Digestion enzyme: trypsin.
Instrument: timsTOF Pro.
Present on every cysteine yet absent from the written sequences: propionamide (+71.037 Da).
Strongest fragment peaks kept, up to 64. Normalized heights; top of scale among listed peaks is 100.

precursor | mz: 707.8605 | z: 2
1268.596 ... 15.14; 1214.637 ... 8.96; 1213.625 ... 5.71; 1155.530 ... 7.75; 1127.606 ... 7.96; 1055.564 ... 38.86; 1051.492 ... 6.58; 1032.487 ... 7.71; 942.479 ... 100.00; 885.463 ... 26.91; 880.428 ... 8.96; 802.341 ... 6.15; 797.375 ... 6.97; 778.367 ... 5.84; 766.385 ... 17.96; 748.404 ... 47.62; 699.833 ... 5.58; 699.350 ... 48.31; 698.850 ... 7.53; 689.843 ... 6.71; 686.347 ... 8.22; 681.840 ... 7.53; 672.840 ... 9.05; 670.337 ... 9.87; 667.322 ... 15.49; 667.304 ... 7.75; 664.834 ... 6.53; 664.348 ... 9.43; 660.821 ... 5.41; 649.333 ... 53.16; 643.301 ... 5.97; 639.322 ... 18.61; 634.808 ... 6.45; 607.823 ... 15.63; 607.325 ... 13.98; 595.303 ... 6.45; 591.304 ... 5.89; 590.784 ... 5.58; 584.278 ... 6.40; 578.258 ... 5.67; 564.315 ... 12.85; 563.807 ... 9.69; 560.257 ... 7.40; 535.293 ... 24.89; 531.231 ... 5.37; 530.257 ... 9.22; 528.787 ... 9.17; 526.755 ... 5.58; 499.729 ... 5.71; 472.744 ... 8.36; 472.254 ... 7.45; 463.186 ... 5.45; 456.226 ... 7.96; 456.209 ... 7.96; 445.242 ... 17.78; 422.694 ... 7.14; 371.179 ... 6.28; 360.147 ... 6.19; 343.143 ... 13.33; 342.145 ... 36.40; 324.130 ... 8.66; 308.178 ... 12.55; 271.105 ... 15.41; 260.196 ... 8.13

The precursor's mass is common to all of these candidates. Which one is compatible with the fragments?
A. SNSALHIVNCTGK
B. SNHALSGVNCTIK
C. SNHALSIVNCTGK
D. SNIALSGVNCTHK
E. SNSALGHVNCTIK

(E)

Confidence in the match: 99%
Fragment annotation:
260.20  y2
271.11  b3-H2O
342.15  b4-H2O
360.15  b4
456.21  b5-NH3
530.26  b6
535.29  y4
563.81  y10(2+)
578.26  b11(2+)
607.33  y11(2+)
607.82  y11(2+) 13C
634.81  b12(2+)
639.32  a7
649.33  y5
664.35  y12(2+)
667.32  b7
698.85  parent-H2O(2+)
699.35  parent-NH3(2+)
748.40  y6
766.39  b8
880.43  b9
885.46  y7
942.48  y8
1055.56  y9
1155.53  b11
1213.63  y11
1268.60  b12